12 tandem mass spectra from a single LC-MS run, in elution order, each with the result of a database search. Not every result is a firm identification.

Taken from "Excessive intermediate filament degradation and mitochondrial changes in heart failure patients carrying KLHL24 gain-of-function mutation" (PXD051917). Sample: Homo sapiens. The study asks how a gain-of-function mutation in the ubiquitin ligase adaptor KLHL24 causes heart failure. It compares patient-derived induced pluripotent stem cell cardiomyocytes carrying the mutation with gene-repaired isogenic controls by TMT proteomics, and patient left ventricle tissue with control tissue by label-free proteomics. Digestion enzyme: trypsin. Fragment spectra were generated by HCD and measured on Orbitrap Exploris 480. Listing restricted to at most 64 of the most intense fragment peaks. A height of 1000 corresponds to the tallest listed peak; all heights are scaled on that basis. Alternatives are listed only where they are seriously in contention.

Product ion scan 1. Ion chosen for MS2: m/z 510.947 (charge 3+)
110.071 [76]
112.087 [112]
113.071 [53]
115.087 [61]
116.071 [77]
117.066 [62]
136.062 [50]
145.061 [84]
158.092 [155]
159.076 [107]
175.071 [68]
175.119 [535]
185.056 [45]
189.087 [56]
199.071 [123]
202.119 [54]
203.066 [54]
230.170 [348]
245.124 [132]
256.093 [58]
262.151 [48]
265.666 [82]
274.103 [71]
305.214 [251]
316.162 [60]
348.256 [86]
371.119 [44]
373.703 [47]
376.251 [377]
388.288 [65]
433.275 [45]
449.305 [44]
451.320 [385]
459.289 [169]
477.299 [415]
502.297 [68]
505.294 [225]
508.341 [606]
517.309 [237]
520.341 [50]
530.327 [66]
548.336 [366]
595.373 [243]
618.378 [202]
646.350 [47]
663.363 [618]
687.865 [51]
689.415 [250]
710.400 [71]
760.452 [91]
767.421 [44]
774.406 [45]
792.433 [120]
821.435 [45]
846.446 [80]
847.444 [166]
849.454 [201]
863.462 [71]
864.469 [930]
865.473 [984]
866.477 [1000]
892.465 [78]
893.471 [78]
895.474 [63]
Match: (tmtpro)-ATADTGDSGK(tmtpro), very strong, 99%
Modifications: a TMTpro tag on the N-terminus and a TMTpro tag on K10 | Protein: Myosin-6 (MYH6, P13533) | Residues: 626-635
Peak annotations: 663.36 = b4 | 508.34 = y2 | 477.30 = b2 | 451.32 = y1 | 376.25 = b1 | 548.34 = b3 | 305.21 = intact tag | 595.37 = y3 | 459.29 = b2-H2O | 348.26 = a1 | 274.10 = int(DTG) | 710.40 = y4 | 530.33 = b3-H2O | 256.09 = int(DTG-H2O) | 520.34 = a3 | 821.44 = b6 | 449.31 = a2 | 767.42 = y5

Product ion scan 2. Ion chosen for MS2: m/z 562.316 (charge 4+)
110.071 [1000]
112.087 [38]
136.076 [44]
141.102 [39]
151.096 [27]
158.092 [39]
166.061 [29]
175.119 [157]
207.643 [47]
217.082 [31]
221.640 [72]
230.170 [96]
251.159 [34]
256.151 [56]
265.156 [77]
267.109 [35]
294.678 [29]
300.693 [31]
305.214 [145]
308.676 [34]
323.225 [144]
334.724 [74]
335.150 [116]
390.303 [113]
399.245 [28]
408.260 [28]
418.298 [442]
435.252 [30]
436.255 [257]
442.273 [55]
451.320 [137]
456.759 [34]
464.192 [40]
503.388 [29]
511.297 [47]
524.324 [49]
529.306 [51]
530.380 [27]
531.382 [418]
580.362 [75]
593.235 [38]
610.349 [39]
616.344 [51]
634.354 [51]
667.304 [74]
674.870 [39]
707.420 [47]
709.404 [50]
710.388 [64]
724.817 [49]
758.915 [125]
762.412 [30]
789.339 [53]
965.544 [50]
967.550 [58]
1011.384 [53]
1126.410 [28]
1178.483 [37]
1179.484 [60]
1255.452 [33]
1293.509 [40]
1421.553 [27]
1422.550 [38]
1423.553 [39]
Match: (tmtpro)-HSVTPAEGDLARPVPPAAR with an M+1 precursor, very strong, 99%
Modifications: a TMTpro tag on the N-terminus | Protein: Protein Shroom3 (SHROOM3, Q8TF72) | Residues: 986-1004
Peak annotations: 110.07 = imm(H) | 175.12 = y1 | 305.21 = intact tag | 758.92 = y15++ | 265.16 = b2++ | 221.64 = b1++ | 710.39 = y14++ | 256.15 = y5++ | 442.27 = b1 | 529.31 = b2 | 524.32 = y10++ | 707.42 = y7 | 511.30 = y5 | 158.09 = y1-NH3 | 674.87 = y13++ | 610.35 = y12++ | 112.09 = imm(R-NH3)

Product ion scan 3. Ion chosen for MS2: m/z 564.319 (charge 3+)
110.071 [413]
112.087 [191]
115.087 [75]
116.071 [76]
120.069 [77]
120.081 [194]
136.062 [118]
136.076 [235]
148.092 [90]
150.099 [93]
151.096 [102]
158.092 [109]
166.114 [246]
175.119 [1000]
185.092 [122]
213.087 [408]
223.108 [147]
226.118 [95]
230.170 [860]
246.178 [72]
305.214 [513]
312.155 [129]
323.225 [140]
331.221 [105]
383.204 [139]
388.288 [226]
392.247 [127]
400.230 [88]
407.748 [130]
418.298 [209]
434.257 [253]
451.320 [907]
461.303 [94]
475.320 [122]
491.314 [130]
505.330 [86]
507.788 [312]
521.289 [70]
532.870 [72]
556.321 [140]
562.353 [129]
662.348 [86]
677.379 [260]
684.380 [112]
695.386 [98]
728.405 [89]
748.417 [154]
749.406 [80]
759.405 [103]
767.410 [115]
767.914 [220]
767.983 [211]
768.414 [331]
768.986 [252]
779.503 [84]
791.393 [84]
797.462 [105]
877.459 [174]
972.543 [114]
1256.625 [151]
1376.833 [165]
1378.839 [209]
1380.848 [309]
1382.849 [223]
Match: (tmtpro)-LGSDAELQIERR, very strong, 99%
Modifications: a TMTpro tag on the N-terminus | Protein: Peptidyl-prolyl cis-trans isomerase FKBP9 (FKBP9, O95302) | Residues: 30-41
Peak annotations: 175.12 = y1 | 305.21 = intact tag | 507.79 = y8++ | 677.38 = b4 | 166.11 = y2++ | 418.30 = b1 | 112.09 = imm(R-NH3) | 877.46 = b6 | 748.42 = b5 | 1256.63 = y11-NH3 | 556.32 = y4-NH3 | 407.75 = y6++ | 562.35 = b3 | 475.32 = b2 | 684.38 = y5-NH3 | 158.09 = y1-NH3 | 331.22 = y2 | 797.46 = y6-NH3

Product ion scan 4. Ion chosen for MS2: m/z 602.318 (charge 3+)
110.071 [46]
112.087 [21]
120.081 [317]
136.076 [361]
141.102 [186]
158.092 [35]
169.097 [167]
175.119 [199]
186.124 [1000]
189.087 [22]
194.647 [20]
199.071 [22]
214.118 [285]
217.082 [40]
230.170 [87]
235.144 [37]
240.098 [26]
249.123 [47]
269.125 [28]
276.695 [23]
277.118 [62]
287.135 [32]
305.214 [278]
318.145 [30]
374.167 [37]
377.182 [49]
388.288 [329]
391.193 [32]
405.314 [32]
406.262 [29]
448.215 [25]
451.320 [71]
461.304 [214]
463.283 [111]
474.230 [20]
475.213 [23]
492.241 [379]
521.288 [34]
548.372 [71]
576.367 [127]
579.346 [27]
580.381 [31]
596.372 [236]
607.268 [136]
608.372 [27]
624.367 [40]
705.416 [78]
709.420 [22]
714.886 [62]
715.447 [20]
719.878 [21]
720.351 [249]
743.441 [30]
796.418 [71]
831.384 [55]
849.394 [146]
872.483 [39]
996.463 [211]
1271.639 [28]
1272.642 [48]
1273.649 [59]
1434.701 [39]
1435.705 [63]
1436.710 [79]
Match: NVYK(tmtpro)FELDTSER, very strong, 99%
Modifications: a TMTpro tag on K4 | Protein: Dolichyl-diphosphooligosaccharide--protein glycosyltransferase subunit 2 (RPN2, P04844) | Residues: 457-468
Peak annotations: 186.12 = a2 | 492.24 = y4 | 136.08 = imm(Y) | 120.08 = imm(F) | 214.12 = b2 | 305.21 = intact tag | 720.35 = y6 | 596.37 = int(YK(tmtpro)) | 996.46 = y8 | 175.12 = y1 | 849.39 = y7 | 607.27 = y5 | 796.42 = y10++ | 714.89 = y9++ | 277.12 = int(FE) | 831.38 = y7-H2O | 377.18 = b3 | 249.12 = int(FE-CO) | 217.08 = int(DT) | 872.48 = int(YK(tmtpro)FE) | 374.17 = y3-NH3 | 158.09 = y1-NH3 | 391.19 = y3 | 287.14 = y2-NH3 | 580.38 = int(K(tmtpro)F) | 743.44 = int(YK(tmtpro)F) | 475.21 = y4-NH3 | 709.42 = int(K(tmtpro)FE) | 189.09 = int(TS) | 199.07 = int(DT-H2O) | 112.09 = imm(R-NH3) | 474.23 = y4-H2O

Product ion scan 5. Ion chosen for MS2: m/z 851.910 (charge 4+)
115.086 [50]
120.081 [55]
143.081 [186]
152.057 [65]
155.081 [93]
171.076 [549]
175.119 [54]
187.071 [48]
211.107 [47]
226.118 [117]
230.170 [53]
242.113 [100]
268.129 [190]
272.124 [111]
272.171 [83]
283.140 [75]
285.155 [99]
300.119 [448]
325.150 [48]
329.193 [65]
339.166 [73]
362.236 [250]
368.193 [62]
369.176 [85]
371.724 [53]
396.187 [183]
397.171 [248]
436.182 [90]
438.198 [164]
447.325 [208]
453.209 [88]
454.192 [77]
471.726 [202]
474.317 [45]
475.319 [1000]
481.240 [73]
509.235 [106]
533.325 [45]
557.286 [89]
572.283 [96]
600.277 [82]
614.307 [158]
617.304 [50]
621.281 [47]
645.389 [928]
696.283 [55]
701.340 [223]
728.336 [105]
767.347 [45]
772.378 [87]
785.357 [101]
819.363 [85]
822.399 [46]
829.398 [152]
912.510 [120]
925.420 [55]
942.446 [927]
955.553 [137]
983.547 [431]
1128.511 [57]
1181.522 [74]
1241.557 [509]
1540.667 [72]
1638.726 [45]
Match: (tmtpro)-GLP(ox)GPP(ox)GAP(ox)GPQGFQGPP(ox)GEP(ox)GEP(ox)GASGPMGPR, moderate, 65%; else anything else, very weak, 35%
Peak annotations: 475.32 = b2 | 645.39 = b4 | 942.45 = y10 | 171.08 = int(P(ox)G) | 1241.56 = y13 | 300.12 = int(P(ox)GE) | 983.55 = b8 | 362.24 = b1 | 397.17 = int(PP(ox)GE) | 701.34 = y7 | 447.33 = a2 | 471.73 = y10++ | 268.13 = int(P(ox)GP) | 143.08 = int(P(ox)G-CO) | 396.19 = int(P(ox)GPQ) | 438.20 = int(P(ox)GPP(ox)G) | 614.31 = y6 | 829.40 = y9 | 955.55 = a8 | 912.51 = b7 | 226.12 = int(PQ) | 509.24 = int(P(ox)GPP(ox)GA) | 242.11 = int(P(ox)GA) | 155.08 = int(GP) | 557.29 = y5 | 453.21 = int(P(ox)GPQG) | 772.38 = y8 | 819.36 = y17++ | 272.17 = y2 | 600.28 = int(P(ox)GPQGF) | 283.14 = int(GPQ) | 339.17 = int(PP(ox)GA) | 1540.67 = y16 | 329.19 = y3 | 1128.51 = y12 | 120.08 = imm(F) | 925.42 = y10-NH3 | 175.12 = y1 | 187.07 = int(GE) | 325.15 = int(GPP(ox)G) | 621.28 = y13++ | 211.11 = int(PP(ox))

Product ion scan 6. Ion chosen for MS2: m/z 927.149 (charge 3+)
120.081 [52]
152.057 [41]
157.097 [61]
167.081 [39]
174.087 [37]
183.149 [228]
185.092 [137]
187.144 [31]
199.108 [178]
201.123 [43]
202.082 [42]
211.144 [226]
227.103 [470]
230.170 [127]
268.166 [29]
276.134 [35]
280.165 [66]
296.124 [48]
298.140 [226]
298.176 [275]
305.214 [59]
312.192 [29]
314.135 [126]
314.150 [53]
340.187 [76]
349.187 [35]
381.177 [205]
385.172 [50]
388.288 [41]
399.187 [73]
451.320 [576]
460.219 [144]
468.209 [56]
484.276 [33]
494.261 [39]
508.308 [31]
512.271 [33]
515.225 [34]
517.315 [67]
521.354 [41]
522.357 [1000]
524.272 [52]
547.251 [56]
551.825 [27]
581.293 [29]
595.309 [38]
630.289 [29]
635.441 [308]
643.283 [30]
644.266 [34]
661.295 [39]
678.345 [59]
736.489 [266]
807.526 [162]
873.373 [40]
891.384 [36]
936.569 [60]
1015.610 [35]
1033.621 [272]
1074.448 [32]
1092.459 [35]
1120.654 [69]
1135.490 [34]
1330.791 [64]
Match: NSPSFQSTSSSPEIPLSPEATLAK(tmtpro), strong, 90%
Modifications: a TMTpro tag on K24 | Protein: Nascent polypeptide-associated complex subunit alpha, muscle-specific form (NACA, E9PAV3) | Residues: 569-592
Peak annotations: 522.36 = y2 | 451.32 = y1 | 227.10 = int(PE) | 635.44 = y3 | 298.18 = int(PLS) | 1033.62 = y7 | 736.49 = y4 | 183.15 = int(IP-CO) | 211.14 = int(IP) | 298.14 = int(PEA) | 199.11 = int(PE-CO) | 807.53 = y5 | 460.22 = int(PSFQ) | 185.09 = int(SP) | 314.14 = int(SPE) | 340.19 = int(PEI) | 399.19 = int(PEAT) | 1120.65 = y8 | 517.32 = y7++ | 280.17 = int(PLS-H2O) | 1330.79 = y10 | 157.10 = int(SP-CO) | 936.57 = y6 | 305.21 = intact tag | 547.25 = int(PSFQS) | 120.08 = imm(F) | 524.27 = int(PLSPE) | 385.17 = int(SPEA) | 296.12 = int(SPE-H2O) | 201.12 = int(LS) | 202.08 = b2 | 167.08 = int(SP-H2O) | 661.30 = b6 | 595.31 = int(PLSPEA) | 174.09 = a2 | 276.13 = int(FQ) | 1092.46 = b11-H2O | 1015.61 = y7-H2O | 515.23 = b5-H2O | 644.27 = b6-NH3 | 512.27 = int(PEATL) | 508.31 = y7-H2O++ | 643.28 = b6-H2O | 551.83 = y8-H2O++

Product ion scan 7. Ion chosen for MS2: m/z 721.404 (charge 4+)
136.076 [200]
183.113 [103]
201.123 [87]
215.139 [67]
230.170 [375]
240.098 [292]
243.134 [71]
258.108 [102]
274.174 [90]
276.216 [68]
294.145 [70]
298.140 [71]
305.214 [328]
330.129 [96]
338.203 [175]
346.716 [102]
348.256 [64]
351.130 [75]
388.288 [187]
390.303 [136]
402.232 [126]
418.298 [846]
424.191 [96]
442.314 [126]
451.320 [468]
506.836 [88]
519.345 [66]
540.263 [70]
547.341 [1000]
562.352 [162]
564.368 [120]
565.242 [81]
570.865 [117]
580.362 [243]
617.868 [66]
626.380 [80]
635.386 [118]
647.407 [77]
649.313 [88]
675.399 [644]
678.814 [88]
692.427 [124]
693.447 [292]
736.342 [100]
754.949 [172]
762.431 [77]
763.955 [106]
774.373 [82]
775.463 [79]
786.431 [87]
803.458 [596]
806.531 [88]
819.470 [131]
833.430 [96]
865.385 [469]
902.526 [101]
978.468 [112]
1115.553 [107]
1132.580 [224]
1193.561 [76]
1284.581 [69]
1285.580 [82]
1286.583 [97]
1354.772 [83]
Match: (tmtpro)-LEQQVDDLEGS(-h2o)LEQEK(tmtpro)K(tmtpro), weak, 45%; else (tmtpro)-LEQQVDDLEGSLE(-h2o)QEK(tmtpro)K(tmtpro), very weak, 25%; else (tmtpro)-LEQQVDDLE(-h2o)GSLEQEK(tmtpro)K(tmtpro), very weak, 10%; else anything else, very weak, 20%
Peak annotations (top candidate): 547.34 = b2 | 418.30 = b1 | 675.40 = b3 | 803.46 = b4 | 451.32 = y1 | 305.21 = intact tag | 240.10 = int(EQ-H2O) | 1132.58 = b7 | 754.95 = y8++ | 562.35 = y4-NH3++ | 390.30 = a1 | 819.47 = y9++ | 442.31 = y2++ | 635.39 = y5++ | 570.87 = y4++ | 1115.55 = b7-NH3 | 183.11 = int(S(-h2o)L) | 258.11 = int(EQ) | 902.53 = b5 | 330.13 = int(VDD) | 506.84 = y3++ | 786.43 = b4-NH3 | 626.38 = y5-H2O++ | 775.46 = a4 | 647.41 = a3 | 243.13 = int(LE) | 215.14 = int(LE-CO) | 519.35 = a2

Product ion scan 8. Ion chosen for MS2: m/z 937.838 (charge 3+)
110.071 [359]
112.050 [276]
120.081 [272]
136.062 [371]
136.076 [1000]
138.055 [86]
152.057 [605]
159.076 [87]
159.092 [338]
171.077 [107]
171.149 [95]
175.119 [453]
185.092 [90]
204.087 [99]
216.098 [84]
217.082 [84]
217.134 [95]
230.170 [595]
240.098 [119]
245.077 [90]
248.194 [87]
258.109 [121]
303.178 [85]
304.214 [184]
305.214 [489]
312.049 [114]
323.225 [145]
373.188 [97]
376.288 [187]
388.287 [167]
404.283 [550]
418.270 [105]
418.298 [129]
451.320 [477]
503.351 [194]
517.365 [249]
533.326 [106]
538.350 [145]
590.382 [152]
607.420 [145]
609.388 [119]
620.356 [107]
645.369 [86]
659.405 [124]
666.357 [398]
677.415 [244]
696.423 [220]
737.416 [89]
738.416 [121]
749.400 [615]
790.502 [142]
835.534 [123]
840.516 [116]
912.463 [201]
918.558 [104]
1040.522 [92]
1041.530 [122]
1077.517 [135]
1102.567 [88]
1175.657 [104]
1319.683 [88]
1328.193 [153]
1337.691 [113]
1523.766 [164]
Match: (tmtpro)-VVSSLQQEIWEEEDLN(deam)RK(tmtpro), very strong, 98%
Modifications: a TMTpro tag on the N-terminus, deamidation on N16 and a TMTpro tag on K18 | Protein: Nestin (NES, P48681) | Residues: 515-532
Peak annotations: 404.28 = b1 | 305.21 = intact tag | 451.32 = y1 | 159.09 = imm(W) | 677.42 = b4 | 503.35 = b2 | 376.29 = a1 | 304.21 = y2++ | 1523.77 = y9 | 590.38 = b3 | 607.42 = y2 | 790.50 = b5 | 659.41 = b4-H2O | 835.53 = y4 | 1337.69 = y8 | 418.27 = y4++ | 918.56 = b6 | 1175.66 = b8 | 1102.57 = y15-H2O++ | 1319.68 = y8-H2O

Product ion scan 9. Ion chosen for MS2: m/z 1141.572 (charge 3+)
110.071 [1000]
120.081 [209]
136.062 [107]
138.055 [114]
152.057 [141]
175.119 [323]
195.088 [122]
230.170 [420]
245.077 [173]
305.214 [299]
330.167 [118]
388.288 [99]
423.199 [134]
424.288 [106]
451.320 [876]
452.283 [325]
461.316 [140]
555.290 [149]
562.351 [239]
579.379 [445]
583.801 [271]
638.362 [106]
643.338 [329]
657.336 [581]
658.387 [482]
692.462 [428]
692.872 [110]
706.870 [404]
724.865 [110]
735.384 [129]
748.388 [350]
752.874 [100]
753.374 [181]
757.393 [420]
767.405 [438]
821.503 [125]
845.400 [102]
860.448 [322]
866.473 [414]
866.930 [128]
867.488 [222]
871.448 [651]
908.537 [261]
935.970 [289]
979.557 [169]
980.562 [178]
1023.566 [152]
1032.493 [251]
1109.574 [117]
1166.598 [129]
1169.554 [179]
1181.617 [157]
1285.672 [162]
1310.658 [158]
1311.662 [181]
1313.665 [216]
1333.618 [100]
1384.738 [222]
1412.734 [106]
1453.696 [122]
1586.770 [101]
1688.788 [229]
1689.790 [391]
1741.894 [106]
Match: (tmtpro)-NAVFSPSMFGSALQEVMGMQRERYPER with an M+1 precursor, weak, 60%; else anything else, weak, 40%
Peak annotations: 175.12 = y1 | 305.21 = intact tag | 120.08 = imm(F) | 1285.67 = b9 | 1741.89 = b14

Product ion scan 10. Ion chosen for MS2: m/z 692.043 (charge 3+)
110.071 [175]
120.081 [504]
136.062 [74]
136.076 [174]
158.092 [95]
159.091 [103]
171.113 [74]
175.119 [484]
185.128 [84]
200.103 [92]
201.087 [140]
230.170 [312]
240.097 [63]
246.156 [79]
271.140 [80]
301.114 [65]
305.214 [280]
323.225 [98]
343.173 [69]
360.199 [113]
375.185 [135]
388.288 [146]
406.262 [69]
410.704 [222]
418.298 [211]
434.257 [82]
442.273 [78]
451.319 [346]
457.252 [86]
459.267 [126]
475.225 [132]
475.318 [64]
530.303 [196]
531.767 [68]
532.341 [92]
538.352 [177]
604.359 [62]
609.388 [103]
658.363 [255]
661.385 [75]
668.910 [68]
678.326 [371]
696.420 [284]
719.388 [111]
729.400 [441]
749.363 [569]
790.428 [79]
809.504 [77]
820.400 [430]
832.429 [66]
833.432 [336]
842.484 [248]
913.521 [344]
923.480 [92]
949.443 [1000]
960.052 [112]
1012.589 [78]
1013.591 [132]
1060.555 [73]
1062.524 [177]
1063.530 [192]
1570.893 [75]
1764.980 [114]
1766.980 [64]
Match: (tmtpro)-EEDAAELVALAQAVNAR, very strong, 99%
Modifications: a TMTpro tag on the N-terminus | Protein: Ubiquitin-like modifier-activating enzyme 1 (UBA1, P22314) | Residues: 352-368
Peak annotations: 949.44 = b6 | 749.36 = b4 | 175.12 = y1 | 729.40 = y7 | 820.40 = b5 | 678.33 = b3 | 913.52 = y9 | 305.21 = intact tag | 658.36 = y6 | 842.48 = y8 | 530.30 = y5 | 1063.53 = b7 M+1 | 1062.52 = b7 | 201.09 = int(AE) | 459.27 = y4 | 360.20 = y3 | 158.09 = y1-NH3 | 200.10 = int(AQ) | 185.13 = int(AL) | 434.26 = b1 | 271.14 = int(AQA) | 246.16 = y2 | 1012.59 = y10 | 171.11 = int(VA) | 343.17 = y3-NH3 | 406.26 = a1

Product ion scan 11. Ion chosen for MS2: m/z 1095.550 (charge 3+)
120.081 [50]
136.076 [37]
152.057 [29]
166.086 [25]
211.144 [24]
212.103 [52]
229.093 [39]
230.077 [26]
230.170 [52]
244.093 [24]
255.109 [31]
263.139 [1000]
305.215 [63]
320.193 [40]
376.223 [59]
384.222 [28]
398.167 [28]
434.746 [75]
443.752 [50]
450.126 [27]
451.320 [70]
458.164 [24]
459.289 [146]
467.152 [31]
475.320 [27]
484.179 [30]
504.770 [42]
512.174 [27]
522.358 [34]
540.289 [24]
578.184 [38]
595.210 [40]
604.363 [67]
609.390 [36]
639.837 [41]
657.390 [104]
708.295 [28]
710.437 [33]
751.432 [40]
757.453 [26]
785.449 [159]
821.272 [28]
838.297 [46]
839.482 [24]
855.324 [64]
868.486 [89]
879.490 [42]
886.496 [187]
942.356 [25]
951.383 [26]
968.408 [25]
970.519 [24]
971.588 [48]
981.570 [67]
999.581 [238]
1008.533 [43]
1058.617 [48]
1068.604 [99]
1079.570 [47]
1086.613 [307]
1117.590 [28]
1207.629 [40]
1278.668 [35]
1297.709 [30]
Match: (tmtpro)-PGPTQTLSPNGENNNDIIQDNNGTIIPF, strong, 90%
Modifications: a TMTpro tag on the N-terminus | Protein: Microtubule-associated protein RP/EB family member 2 (MAPRE2, Q15555) | Residues: 2-29
Peak annotations: 263.14 = y2 | 1086.61 = b8 | 999.58 = b7 | 886.50 = b6 | 785.45 = b5 | 459.29 = b2 | 657.39 = b4 | 1068.60 = b8-H2O | 868.49 = b6-H2O | 981.57 = b7-H2O | 305.22 = intact tag | 376.22 = y3 | 212.10 = int(PN) | 120.08 = imm(F) | 1058.62 = a8 | 971.59 = a7 | 229.09 = int(NN) | 1297.71 = b10 | 398.17 = int(PNGE) | 757.45 = a5 | 230.08 = int(ND) | 166.09 = y1 | 244.09 = int(EN) | 211.14 = int(IP) | 458.16 = int(NNND)

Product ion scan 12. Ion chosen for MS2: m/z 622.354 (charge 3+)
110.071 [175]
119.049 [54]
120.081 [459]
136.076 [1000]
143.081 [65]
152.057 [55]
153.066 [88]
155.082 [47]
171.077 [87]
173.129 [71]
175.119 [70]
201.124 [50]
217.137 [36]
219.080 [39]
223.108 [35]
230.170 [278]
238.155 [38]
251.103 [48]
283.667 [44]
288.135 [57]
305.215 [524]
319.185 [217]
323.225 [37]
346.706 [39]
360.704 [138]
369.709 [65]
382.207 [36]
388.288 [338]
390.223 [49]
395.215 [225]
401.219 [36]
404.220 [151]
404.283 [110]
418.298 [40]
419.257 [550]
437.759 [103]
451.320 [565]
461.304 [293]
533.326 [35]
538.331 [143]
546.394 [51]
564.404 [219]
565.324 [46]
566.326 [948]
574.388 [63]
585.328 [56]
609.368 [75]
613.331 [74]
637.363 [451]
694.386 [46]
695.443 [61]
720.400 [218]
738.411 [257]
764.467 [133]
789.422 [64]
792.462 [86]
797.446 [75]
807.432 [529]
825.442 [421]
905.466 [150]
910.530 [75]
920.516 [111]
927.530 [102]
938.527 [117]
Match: unidentified